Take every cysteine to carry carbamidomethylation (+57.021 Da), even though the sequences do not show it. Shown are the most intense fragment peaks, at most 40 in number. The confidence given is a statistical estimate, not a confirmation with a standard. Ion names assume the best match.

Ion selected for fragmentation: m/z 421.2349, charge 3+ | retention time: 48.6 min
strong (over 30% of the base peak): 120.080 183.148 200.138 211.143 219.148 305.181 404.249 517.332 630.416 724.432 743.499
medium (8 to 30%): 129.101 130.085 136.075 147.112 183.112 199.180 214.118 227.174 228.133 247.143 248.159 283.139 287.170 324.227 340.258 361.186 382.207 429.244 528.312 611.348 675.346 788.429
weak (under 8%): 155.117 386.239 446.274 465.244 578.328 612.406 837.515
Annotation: 147.11 y1 | 429.24 y4 | 528.31 y5 | 675.35 y6 | 788.43 y7 | 247.14 b2 | 361.19 b3 | 129.10 y1-H2O | 130.09 y1-NH3 | 611.35 y6-CH4SO | 724.43 y7-CH4SO | 837.52 y8-CH4SO | 219.15 a2 | 283.14 int. D(-18.01)GK | 382.21 int. VD(-18.01)GK | 120.08 imm F
Ranked matches:
#1 FVNILM(+15.99)VD(-18.01)GKK | probable, 85%
#2 another sequence or form | outside chance, 15%
Monoisotopic mass: 1260.6900 Da | Share of listed intensity explained: 40% | Cleavages seen: 7 of 10 | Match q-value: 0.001 | Neutral mass: 1260.683 Da | Stretches of unproven order: F1-V2, D8-K10

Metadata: Digest: trypsin. Spectra were acquired by HCD fragmentation; the instrument was Orbitrap Fusion Lumos.